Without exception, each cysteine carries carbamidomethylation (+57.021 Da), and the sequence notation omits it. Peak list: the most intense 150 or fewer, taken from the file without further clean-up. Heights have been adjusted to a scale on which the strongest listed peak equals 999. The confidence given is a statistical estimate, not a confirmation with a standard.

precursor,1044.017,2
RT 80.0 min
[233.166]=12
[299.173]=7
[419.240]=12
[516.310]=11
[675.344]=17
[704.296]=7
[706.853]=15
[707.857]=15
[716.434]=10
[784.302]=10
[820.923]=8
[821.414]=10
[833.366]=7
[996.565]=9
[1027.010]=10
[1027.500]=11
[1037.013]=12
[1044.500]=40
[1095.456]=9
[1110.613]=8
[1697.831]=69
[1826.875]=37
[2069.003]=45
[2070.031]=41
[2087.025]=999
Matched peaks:
y4 516.31
y6 +TV 716.43
y13++ 706.85
y16 +GLD 1697.83
y17 +E 1826.88
a2 233.17
parent 2087.03
Sequence: FLEGLDGMDNAAHTVLLDR
Confidence: 60%
Measured neutral mass: 2086.019 Da

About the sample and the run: Enzyme: trypsin. Analysis was carried out on timsTOF HT.